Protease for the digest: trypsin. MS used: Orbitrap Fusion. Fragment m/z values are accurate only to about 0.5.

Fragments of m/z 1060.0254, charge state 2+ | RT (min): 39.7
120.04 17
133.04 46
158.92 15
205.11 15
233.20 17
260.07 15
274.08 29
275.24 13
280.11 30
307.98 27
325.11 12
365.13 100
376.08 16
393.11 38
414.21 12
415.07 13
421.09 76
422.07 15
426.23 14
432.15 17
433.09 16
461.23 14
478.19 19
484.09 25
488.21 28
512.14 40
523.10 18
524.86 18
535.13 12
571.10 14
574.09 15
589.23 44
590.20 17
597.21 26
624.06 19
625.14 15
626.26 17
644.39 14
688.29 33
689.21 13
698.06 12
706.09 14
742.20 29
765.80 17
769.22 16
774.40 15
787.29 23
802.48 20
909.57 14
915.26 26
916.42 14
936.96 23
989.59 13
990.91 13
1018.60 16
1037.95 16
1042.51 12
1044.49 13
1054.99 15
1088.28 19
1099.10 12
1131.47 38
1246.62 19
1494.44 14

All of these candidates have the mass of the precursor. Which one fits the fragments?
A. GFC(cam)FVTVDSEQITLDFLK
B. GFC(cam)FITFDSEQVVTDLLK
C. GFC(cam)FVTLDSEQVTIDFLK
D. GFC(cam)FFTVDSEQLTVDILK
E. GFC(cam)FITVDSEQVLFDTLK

B, GFC(cam)FITFDSEQVVTDLLK. Totals of matched b and y ions: 5 for A, 16 for B, 5 for C, 6 for D and 7 for E.

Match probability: 99%
What each peak is: immonium F at 120.04, b2+ at 205.11, y2+ at 260.07, b3+ at 365.13, a4+ at 484.09, y4+ at 488.21, b4+ at 512.14, y5+ at 589.23, y5+ isotope at 590.20, a5+ at 597.21, y11++ at 624.06, y6+ at 688.29, y6+ isotope at 689.21, y7+ at 787.29, y8+ at 915.26, y8+ isotope at 916.42, y9+ at 1044.49, y10+ at 1131.47, y11+ at 1246.62, y13+ at 1494.44